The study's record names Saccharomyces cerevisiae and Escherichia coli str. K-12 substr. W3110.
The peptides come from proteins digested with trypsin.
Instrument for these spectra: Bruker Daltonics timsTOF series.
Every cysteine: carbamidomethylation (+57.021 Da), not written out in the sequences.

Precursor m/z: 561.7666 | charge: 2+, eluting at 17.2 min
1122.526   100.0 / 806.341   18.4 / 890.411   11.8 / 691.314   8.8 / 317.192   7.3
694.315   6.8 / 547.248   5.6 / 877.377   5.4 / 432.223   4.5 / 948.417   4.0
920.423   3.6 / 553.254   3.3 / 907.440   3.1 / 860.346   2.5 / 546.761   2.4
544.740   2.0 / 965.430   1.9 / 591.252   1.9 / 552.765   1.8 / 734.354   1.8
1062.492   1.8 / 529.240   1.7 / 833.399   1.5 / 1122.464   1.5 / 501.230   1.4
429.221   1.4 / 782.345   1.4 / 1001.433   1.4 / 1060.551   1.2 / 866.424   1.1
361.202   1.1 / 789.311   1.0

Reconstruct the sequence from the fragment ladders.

The precursor at m/z 561.7666 with charge 2+ has a neutral mass of 1121.519 Da.

y series (read from the C-terminus; start 19.018, water plus a proton):
y? 317.192: +298.174 = a gap of unknown composition
y? 432.223: +115.031 = D
y? 547.248: +115.025 = D
y? 694.315: +147.067 = F
y? 907.440: +213.125 = possibly G + R, or N + V (order not shown)
How far from the last y ion to MH+? 215.09 = possibly N + T, or Q + S (order not shown)

Start at 1.007 (a proton) and follow the b series from the N-terminus:
b? 429.221: +428.214 = a gap of unknown composition
b? 691.314: +262.093 = possibly D + F, or M + M (order not shown)
b? 806.341: +115.027 = D
b? 877.377: +71.036 = A
b? 948.417: +71.040 = A
Delta mass, final b ion to full peptide (MH+ minus water): 156.10 = R

That gives (215.09 Da)(213.125 Da)FDDAAR; these steps do not settle the rest.

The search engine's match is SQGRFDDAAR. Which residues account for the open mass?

215.09 = SQ (calculated 215.091)
213.125 = GR (calculated 213.123)
Its calculated mass is 1121.521 Da, and the precursor gives 1121.519.

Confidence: 99%
Fragment assignments: 317.19 is y(3), 432.22 is y(4), 547.25 is y(5), 694.32 is y(6), 907.44 is y(8), 429.22 is b(4), 691.31 is b(6), 806.34 is b(7), 877.38 is b(8), 948.42 is b(9), 529.24 is y(5)-H2O, 833.40 is y(7)-NH3, 890.41 is y(8)-NH3, 789.31 is b(7)-NH3, 860.35 is b(8)-NH3, 920.42 is a(9), 552.77 is prec-H2O++, 553.25 is prec-NH3++, 1122.53 is prec